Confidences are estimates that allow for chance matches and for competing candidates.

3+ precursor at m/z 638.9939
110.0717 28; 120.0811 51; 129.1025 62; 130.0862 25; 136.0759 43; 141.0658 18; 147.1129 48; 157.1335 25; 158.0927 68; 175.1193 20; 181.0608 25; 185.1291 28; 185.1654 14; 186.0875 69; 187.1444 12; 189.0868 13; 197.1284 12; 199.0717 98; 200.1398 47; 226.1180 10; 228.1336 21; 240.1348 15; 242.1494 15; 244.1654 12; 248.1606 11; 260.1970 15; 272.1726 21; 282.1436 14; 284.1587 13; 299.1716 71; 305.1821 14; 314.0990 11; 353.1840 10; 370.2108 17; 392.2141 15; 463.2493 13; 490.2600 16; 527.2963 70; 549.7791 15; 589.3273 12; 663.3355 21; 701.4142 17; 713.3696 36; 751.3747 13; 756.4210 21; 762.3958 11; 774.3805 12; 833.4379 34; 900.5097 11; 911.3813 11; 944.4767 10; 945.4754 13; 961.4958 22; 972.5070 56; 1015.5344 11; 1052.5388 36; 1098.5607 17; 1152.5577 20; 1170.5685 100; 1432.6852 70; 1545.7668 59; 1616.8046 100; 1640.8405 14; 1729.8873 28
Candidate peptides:
1. NALALGNYHQAVAEASGTK	very strong
Error: +0.2 ppm
Cleavages seen: 14 of 18
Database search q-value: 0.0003
From protein: Coatomer subunit epsilon (Tb11.01.6530, Q381U5)
Order taken from the database: N1-A2, G6-Y8, A13-E14
Interpreted peaks: 147.11: y1, 248.16: y2, 305.18: y3, 392.21: y4, 463.25: y5, 663.34: y7, 762.40: y8, 833.44: y9, 961.50: y10, 1098.56: y11, 549.78: y11 2+, 1432.69: y14, 1545.77: y15, 1616.80: y16, 1729.89: y17, 186.09: b2, 299.17: b3, 370.21: b4, 129.10: y1-H2O, 130.09: y1-NH3, 944.48: y10-NH3, 282.14: b3-NH3, 353.18: b4-NH3, 158.09: a2, 157.13: int. AL-CO, 185.13: int. AL, 242.15: int. ALG, 110.07: H immonium, 136.08: Y immonium

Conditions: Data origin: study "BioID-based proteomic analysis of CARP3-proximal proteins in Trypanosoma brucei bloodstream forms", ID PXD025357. Derived from Trypanosoma brucei. Experimental condition: material: cells; time: bloodstream form. Digestion protease: trypsin. Spectra were acquired on Q Exactive. The software merged each recognised isotope cluster into one peak at charge 1.